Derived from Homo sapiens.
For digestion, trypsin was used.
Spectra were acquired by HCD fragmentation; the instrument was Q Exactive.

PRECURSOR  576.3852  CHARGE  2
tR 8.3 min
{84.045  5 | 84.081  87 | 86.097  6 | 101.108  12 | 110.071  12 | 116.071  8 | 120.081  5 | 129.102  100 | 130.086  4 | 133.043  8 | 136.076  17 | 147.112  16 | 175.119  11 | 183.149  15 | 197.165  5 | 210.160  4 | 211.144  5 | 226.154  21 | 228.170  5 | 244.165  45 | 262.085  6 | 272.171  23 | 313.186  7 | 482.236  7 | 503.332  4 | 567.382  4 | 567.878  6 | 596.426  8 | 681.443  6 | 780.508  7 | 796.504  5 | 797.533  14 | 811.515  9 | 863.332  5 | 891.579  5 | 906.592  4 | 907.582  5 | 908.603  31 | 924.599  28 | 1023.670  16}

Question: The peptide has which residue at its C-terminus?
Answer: K, that is, lysine.

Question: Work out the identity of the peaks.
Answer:
- y(1), 147.112
- y(2), 244.165
- y(7), 811.515
- y(8), 924.599
- y(9), 1023.670
- b(2), 228.170
- b(5), 596.426
- b(7), 780.508
- b(8), 908.603
- b(9)++, 503.332
- y(1)-H2O, 129.102
- y(1)-NH3, 130.086
- y(2)-H2O, 226.154
- y(8)-H2O, 906.592
- b(2)-H2O, 210.160
- b(2)-NH3, 211.144
- b(8)-NH3, 891.579
- a(1), 101.108
- precursor-H2O++, 567.382
- internal-PSK, 313.186
- immonium K-NH3, 84.081
- immonium L/I, 86.097

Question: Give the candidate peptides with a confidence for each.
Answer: KVLVRPSKPK
Reliability: almost certain

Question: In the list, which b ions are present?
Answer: b2, b5, b7, b8 and b9.

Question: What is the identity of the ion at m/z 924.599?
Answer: Peak at m/z 924.599, assigned y(8): the last 8 residues (LVRPSKPK), charge 1+.